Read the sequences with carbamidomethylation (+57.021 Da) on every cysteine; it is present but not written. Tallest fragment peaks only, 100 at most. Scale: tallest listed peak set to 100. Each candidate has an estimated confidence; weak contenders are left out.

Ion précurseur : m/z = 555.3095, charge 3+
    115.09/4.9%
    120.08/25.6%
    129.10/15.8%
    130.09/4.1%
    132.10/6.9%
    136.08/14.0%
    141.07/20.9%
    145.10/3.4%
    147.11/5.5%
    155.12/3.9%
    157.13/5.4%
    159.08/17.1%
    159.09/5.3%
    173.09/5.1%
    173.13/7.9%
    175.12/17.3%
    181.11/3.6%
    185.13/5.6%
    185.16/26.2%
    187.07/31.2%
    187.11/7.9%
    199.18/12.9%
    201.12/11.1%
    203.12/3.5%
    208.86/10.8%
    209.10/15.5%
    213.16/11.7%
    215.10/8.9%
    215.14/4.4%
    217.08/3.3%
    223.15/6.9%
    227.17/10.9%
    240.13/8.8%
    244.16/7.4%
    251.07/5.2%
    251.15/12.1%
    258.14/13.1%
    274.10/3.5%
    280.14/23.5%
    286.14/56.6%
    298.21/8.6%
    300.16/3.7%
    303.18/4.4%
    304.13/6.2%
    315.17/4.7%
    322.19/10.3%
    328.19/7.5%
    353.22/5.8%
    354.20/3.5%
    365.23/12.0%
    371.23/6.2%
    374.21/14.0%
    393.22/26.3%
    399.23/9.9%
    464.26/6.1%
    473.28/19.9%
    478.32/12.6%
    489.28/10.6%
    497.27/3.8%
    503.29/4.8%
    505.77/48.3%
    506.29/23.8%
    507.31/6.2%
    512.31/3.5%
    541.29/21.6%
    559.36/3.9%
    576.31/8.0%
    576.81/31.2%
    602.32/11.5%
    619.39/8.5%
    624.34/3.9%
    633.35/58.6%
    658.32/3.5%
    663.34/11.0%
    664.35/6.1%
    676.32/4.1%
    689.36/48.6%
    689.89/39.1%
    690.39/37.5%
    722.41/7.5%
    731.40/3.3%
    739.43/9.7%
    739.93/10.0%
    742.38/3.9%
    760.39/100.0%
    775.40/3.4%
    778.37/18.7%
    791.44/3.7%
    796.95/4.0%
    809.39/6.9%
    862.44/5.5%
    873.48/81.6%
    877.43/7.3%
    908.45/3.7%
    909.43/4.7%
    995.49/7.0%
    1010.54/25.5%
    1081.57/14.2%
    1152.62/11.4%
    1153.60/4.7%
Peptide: ADVLLAAHLASEVAQR (99%)
Modifications: none
Error: +0.8 ppm
Matched intensity: 67%
Bond coverage: 15 of 15
Marked peaks:
* 760.39 = y7
* 873.48 = y8
* 633.35 = y12(2+)
* 286.14 = b3
* 689.36 = y6
* 505.77 = y9(2+)
* 689.89 = y13(2+)
* 576.81 = y11(2+)
* 187.07 = b2
* 393.22 = int. LAAH
* 185.16 = int. VL-CO
* 1010.54 = y9
* 280.14 = int. AAH
* 541.29 = y10(2+)
* 473.28 = y4
* 175.12 = y1
* 159.08 = a2
* 209.10 = int. AH
* 1081.57 = y10
* 374.21 = y3
* 258.14 = a3
* 199.18 = int. LL-CO
* 251.15 = int. HL
* 213.16 = int. VL
* 602.32 = y5
* 1152.62 = y11
* 227.17 = int. LL
* 322.19 = int. AHL
* 399.23 = b4
* 739.43 = y14(2+)
* 215.10 = int. DV
* 298.21 = int. LLA
* 187.11 = int. DV-CO
* 328.19 = int. DVL
* 223.15 = int. HL-CO
* 371.23 = a4
* 185.13 = int. LA
* 157.13 = int. LA-CO
* 303.18 = y2
* 796.95 = y15(2+)
* 624.34 = y12-H2O(2+)
* 742.38 = y7-H2O
* 791.44 = b8
* 300.16 = int. EVA
* 181.11 = int. AH-CO
* 512.31 = b5
* 217.08 = int. SE

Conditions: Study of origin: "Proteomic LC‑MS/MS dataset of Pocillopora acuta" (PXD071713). The specimen is from Pocillopora acuta. Sample conditions: material: whole larvae (pool of 10); time: stage 4 settler. Digestion protease: trypsin. Instrument = Q Exactive HF; fragmentation = HCD.